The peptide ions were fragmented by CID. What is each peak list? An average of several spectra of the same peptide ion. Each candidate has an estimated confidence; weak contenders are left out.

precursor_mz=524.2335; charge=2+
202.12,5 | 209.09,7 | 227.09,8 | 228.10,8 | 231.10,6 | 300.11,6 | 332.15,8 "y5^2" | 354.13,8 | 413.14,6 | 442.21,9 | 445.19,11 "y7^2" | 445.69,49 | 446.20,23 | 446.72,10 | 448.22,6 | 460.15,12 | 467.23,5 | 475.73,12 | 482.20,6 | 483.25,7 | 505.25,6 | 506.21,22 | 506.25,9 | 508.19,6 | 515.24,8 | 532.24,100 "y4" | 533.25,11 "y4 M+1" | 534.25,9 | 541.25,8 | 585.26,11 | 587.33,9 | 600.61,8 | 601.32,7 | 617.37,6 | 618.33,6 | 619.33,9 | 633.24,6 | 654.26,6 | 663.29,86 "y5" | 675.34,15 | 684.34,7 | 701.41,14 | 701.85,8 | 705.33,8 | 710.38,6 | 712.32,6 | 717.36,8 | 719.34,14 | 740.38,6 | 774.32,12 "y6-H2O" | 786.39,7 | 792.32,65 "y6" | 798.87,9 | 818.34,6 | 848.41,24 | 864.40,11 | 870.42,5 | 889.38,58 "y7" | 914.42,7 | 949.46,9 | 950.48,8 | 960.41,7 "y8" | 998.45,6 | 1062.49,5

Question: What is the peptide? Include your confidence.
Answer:
  SAPEMPMER (confidence 99%)

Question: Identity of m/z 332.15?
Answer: The signal at m/z 332.15 corresponds to y5^2, namely the last 5 residues (MPMER), charge 2+.

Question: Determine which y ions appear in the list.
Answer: y4, y5, y6, y7 and y8.

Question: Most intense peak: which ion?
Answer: The peak at m/z 532.24 is assigned to y4, which represents the last 4 residues (PMER), charge 1+.